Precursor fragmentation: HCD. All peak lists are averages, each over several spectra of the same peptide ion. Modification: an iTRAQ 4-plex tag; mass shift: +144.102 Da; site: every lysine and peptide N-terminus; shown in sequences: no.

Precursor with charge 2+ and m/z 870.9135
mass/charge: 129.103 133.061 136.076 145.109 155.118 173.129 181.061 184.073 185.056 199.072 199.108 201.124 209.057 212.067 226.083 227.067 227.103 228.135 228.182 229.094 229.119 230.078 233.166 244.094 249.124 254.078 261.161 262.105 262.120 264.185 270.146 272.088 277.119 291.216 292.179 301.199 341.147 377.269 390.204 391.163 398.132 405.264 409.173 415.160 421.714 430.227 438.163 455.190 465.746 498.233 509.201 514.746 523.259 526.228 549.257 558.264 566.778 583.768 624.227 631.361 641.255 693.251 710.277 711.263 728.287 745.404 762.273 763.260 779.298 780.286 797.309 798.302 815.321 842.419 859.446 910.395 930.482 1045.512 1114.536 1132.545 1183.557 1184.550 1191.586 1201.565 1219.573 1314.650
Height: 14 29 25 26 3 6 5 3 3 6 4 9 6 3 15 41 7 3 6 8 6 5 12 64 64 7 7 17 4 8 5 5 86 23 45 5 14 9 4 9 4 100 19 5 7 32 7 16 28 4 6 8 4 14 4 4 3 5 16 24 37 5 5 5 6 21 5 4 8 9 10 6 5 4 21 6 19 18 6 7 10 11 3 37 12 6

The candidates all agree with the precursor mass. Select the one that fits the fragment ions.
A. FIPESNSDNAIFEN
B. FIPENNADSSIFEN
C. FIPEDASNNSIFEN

Best fit: B

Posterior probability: 99%
Explained peaks:
405.26 b2
244.09 y2-H2O
292.18 b1
1201.57 b10-H2O
641.26 internal-PENNAD
133.06 y1
145.11 cleaved tag
631.36 b4
859.45 b6
745.40 b5
409.17 y3
930.48 b7
1045.51 b8
262.11 y2
455.19 internal-PENN
526.23 internal-PENNA
341.15 internal-PEN
1219.57 b10
391.16 y3-H2O
377.27 a2
264.19 a1
1132.55 b9
1114.54 b9-H2O
1314.65 b11-H2O
415.16 internal-NNAD
390.20 internal-IFE
842.42 b6-NH3
1191.59 a10